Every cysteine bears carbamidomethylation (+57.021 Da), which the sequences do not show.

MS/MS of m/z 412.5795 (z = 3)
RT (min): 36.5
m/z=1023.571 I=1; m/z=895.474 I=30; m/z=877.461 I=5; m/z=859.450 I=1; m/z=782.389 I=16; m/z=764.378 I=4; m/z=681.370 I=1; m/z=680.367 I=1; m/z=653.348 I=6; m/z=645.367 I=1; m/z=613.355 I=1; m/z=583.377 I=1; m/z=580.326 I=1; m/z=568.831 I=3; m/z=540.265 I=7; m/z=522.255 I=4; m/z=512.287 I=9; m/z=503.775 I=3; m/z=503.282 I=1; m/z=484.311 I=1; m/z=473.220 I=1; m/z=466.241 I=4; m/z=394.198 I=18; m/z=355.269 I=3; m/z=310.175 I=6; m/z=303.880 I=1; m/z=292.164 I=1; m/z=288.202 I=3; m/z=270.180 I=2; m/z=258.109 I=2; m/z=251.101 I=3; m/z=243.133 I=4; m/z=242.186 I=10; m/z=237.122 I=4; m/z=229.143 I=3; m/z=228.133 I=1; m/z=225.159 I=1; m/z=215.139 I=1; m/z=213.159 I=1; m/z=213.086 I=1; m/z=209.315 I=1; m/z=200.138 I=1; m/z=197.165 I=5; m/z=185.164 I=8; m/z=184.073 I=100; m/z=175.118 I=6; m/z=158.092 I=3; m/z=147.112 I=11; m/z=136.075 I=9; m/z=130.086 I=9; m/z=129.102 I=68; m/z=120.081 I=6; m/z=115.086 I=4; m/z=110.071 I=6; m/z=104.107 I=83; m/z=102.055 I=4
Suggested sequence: VLKIELETYK
Reliability: very strong, 99%
Formula: C58H98N12O17
Share of listed intensity explained: 47%
Bonds covered: 8 of 9
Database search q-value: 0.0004
Protein's organism: Homo sapiens
Observed mass: 1234.717 Da
Stretches of unproven order: E7-T8
Identified fragments: 102.055 = imm E | 129.102 = y1-H2O | 130.086 = y1-NH3 | 136.075 = imm Y | 147.112 = y1 | 185.164 = a2 | 213.159 = b2 | 292.164 = y2-H2O | 310.175 = y2 | 355.269 = int(LKI) | 394.198 = y3-NH3 | 473.220 = int(ELET) | 484.311 = int(LKIE) | 503.282 = y8-H2O++ | 503.775 = y8-NH3++ | 512.287 = y8++ | 522.255 = y4-H2O | 540.265 = y4 | 568.831 = y9++ | 583.377 = b5 | 653.348 = y5 | 764.378 = y6-H2O | 782.389 = y6 | 877.461 = y7-H2O | 895.474 = y7 | 1023.571 = y8

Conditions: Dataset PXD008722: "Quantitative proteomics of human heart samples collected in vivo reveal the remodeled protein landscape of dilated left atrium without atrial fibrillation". Sample from Homo sapiens. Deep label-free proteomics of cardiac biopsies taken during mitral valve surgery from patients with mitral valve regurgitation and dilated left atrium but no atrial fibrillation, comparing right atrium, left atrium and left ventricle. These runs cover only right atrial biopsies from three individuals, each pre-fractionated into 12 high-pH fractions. Sample details: material: right atrium biopsy; clinical group: mitral valve regurgitation; fraction: 12. The peptides come from proteins digested with trypsin. The fragmentation method was HCD, and the measurements were made on Q Exactive.